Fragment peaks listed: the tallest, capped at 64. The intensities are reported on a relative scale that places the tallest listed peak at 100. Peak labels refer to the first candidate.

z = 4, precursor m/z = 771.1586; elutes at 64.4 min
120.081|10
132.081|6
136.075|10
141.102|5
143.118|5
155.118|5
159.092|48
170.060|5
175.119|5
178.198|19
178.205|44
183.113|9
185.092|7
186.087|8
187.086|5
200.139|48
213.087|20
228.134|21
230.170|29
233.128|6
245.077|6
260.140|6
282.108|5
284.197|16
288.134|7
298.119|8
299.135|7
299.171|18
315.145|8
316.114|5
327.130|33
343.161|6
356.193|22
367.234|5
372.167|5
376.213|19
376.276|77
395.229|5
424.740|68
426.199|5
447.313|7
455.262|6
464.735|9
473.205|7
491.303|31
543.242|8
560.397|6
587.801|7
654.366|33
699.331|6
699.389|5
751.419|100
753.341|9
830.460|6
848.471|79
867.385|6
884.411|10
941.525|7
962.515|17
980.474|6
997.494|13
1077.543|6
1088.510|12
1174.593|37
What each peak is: 376.276: y1 +K[TMT6plex]; 491.303: y2 +D; 654.366: y3 +Y; 751.419: y4 +P; 376.213: y4 2+; 848.471: y5 +P; 424.740: y5 2+; 962.515: y6 +N; 1077.543: y7 +D; 1174.593: y8 +P; 587.801: y8 2+; 228.134: b2 +NI; 356.193: b3 +Q; 455.262: b4 +V; 699.331: b6 +DE; 884.411: b8 +AN; 997.494: b9 +L; 830.460: y5-H2O; 753.341: b7-NH3; 867.385: b8-NH3; 980.474: b9-NH3; 200.139: a2; 185.092: PD-CO internal; 186.087: AN internal; 213.087: PD internal; 245.077: DE internal; 260.140: TW-CO internal; 284.197: GLI internal; 288.134: TW internal; 299.171: ANL internal; 315.145: WQ internal; 316.114: DEA internal; 327.130: PDN internal; 343.161: QVD internal; 372.167: WQG internal; 426.199: VPDN internal; 473.205: PPYD internal; 136.075: imm(Y); 159.092: imm(W); 230.170: tag ion
Likeliest peptide: NIQVDEANLLTWQGLIVPDNPPYDK[TMT6plex]
ID confidence: 0.99
Alternative assignments: none in contention
Chemical formula: C137[13C]4H218N33[15N]O43; Calculated monoisotopic mass: 3080.6022 Da; Error: +1.0 ppm; Matched intensity: 81%; Bonds covered: 14 of 24; Protein: Ubiquitin-conjugating enzyme E2 L3 (Ube2l3, P68037); Taxon: Mus musculus

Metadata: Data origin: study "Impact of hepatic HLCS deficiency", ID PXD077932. The sample was prepared from Mus musculus. Sample conditions: run type: fraction series; material: liver; genotype: Hlcs floxed; time: 24 h fasted; tmt mix: eGFP-injected control and iCre-injected Hlcs liver knockout; fraction: 1. Protein cleavage by trypsin. Instrument = Orbitrap Fusion Lumos; fragmentation = HCD.